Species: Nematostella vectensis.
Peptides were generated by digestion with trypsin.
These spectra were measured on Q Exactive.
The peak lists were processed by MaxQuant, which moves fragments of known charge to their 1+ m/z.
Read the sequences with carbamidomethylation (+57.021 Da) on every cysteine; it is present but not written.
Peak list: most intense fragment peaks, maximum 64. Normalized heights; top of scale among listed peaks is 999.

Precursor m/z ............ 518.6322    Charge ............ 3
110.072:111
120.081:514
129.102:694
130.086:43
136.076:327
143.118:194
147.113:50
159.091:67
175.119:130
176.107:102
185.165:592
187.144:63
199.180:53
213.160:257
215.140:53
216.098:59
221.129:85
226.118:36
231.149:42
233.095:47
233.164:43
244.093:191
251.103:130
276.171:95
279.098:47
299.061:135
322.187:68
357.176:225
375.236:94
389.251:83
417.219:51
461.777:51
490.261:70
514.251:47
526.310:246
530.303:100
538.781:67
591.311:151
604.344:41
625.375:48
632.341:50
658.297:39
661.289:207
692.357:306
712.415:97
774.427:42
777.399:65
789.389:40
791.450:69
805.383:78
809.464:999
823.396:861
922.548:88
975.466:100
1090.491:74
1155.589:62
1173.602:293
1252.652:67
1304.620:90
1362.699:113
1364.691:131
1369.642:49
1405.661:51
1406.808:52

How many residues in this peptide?
Length: 13 residues.

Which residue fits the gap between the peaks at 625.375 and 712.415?
The gap equals 87.040 and corresponds to serine (S), which has a residue mass of 87.032.

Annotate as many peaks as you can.
175.119 → y1 +R
389.251 → y3 +TL
526.310 → y4 +H
625.375 → y5 +V
712.415 → y6 +S
809.464 → y7 +P
922.548 → y8 +L
461.777 → y8 2+
1406.808 → y12
276.171 → b2 +FK
632.341 → b5 +NEL
791.450 → y7-H2O
604.344 → a5
357.176 → int. NEL
110.072 → imm(H)
120.081 → imm(F)

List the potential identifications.
FKNELLPSVHTLR
Match confidence: 99%

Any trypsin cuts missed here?
1, namely after K2.

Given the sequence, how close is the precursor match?
The computed m/z is 518.6315; the error is therefore +1.4 ppm.

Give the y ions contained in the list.
y1, y3, y4, y5, y6, y7, y8 and y12.

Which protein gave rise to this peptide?
Multifunctional protein CAD (NEMVEDRAFT_v1g189113, A7SF31), residues 1328 to 1340; it is shared, with other genes numbering 1.